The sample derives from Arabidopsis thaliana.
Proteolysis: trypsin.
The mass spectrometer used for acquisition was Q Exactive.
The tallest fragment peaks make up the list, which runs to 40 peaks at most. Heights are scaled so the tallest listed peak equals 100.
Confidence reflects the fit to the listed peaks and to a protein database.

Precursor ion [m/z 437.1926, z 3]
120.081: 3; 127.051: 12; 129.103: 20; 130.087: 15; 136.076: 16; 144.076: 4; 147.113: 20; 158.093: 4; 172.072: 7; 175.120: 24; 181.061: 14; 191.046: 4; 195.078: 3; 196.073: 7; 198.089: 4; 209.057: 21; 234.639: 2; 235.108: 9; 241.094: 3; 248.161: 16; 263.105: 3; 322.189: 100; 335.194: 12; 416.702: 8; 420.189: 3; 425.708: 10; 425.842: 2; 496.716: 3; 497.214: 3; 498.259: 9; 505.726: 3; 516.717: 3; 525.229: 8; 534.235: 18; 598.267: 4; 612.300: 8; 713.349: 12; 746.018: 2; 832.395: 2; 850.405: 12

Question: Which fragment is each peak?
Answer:
147.11	y1 +K
248.16	y2 +T
335.19	y3 +S
498.26	y4 +Y
612.30	y5 +N
713.35	y6 +T
850.41	y7 +H
425.71	y7(2+)
505.73	y8(2+) +C[+57.0215]
534.24	y9(2+) +G
598.27	y11(2+) +GA
172.07	b2 +NG
129.10	y1-18
130.09	y1-17
832.40	y7-18
416.70	y7-18(2+)
496.72	y8-18(2+)
497.21	y8-17(2+)
525.23	y9-18(2+)
144.08	a2
136.08	imm Y

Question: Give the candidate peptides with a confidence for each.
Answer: NGAGC[+57.0215]HTNYSTK
Assignment confidence: 99%